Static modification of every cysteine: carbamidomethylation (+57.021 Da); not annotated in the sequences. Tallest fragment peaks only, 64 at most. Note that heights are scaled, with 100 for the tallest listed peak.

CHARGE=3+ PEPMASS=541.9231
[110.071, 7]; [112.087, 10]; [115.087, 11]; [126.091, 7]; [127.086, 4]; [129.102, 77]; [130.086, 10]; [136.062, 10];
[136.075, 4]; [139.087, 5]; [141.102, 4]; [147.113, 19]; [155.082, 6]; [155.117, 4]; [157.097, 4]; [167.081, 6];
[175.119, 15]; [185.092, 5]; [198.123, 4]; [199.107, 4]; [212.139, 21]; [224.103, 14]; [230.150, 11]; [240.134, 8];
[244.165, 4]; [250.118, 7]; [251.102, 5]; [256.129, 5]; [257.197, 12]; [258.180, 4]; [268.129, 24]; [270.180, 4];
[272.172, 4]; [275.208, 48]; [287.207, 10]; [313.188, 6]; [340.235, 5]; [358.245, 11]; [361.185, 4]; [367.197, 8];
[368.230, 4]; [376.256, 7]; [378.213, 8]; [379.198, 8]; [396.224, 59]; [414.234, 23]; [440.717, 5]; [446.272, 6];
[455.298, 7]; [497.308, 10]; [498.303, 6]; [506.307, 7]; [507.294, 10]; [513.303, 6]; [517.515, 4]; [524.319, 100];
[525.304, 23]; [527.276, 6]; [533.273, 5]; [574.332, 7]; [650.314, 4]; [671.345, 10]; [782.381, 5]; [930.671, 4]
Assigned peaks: none made
Proposed peptide: unassigned
Observed mass: 1622.747 Da

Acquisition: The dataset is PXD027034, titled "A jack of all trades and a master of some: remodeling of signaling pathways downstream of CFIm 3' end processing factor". Sample: Homo sapiens. Conditions of this sample: material: cultured cells (cell line). The data come from Q Exactive HF.